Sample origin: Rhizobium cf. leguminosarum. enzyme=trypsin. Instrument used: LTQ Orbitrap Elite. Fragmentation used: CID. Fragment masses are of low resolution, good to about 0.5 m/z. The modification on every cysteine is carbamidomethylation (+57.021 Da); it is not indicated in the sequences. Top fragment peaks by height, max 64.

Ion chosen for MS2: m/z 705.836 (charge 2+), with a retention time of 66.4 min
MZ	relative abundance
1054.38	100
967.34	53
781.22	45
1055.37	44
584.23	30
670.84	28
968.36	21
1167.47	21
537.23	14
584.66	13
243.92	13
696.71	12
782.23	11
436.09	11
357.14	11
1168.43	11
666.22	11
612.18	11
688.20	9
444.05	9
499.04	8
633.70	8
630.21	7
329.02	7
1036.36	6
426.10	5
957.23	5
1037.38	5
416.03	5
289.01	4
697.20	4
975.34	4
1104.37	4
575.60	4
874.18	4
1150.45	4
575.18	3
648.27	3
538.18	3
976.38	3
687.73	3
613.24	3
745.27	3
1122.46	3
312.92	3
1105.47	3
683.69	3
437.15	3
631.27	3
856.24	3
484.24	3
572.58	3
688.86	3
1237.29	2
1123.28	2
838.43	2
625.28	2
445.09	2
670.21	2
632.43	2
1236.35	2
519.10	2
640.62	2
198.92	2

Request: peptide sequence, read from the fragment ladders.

The neutral mass of the precursor (m/z 705.836, 2+) is 1409.657 Da.

With water plus a proton (19.018) as the starting point, the y ladder from the C-terminus reads:
y2 289.01: +269.99 = a gap, perhaps N + R
y3 436.09: +147.08 = F
y4 537.23: +101.14 = T
y5 666.22: +128.99 = E
y6 781.22: +115.00 = D
y7 967.34: +186.12 = W
y8 1054.38: +87.04 = S
y9 1167.47: +113.09 = L/I
Subtracting the last y ion from MH+: 243.19 = a gap, perhaps D + K/Q, or E + N, or G + W, or R + S

Here is the b series, read from the N-terminus and starting from a proton (1.007):
b ion 243.92: +242.91 = a gap, perhaps D + K/Q, or E + N, or G + W, or R + S
b ion 357.14: +113.22 = L/I
b ion 444.05: +86.91 = S
b ion 630.21: +186.16 = W
b ion 745.27: +115.06 = D
b ion 874.18: +128.91 = E
b ion 975.34: +101.16 = T
b ion 1122.46: +147.12 = F
b ion 1236.35: +113.89 = N
Subtract the last b ion from the whole peptide (MH+, less water): 156.30 = R

Together the steps give [gap 242.91]LSWDETFNR, with each open stretch written as its mass. Any L could be I.

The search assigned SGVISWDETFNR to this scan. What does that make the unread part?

242.91 = SGV (calculated 243.122)
Its calculated mass is 1409.658 Da, and the precursor gives 1409.657.

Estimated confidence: near certain
Fragment matches: 243.92 = b3, 289.01 = y2, 357.14 = b4, 426.10 = b5-H2O, 436.09 = y3, 437.15 = y3 13C, 444.05 = b5, 445.09 = b5 13C, 484.24 = y7++, 519.10 = y4-H2O, 537.23 = y4, 538.18 = y4 13C, 584.23 = y9++, 612.18 = b6-H2O, 613.24 = b6-H2O 13C, 630.21 = b6, 631.27 = b6 13C, 633.70 = y10++, 648.27 = y5-H2O, 666.22 = y5, 696.71 = precursor-H2O++, 745.27 = b7, 781.22 = y6, 782.23 = y6 13C, 856.24 = b8-H2O, 874.18 = b8, 967.34 = y7, 968.36 = y7 13C, 975.34 = b9, 976.38 = b9 13C, 1036.36 = y8-H2O, 1054.38 = y8, 1055.37 = y8 13C, 1104.37 = b10-H2O, 1105.47 = b10-H2O 13C, 1122.46 = b10, 1123.28 = b10 13C, 1150.45 = y9-NH3, 1167.47 = y9, 1168.43 = y9 13C, 1236.35 = b11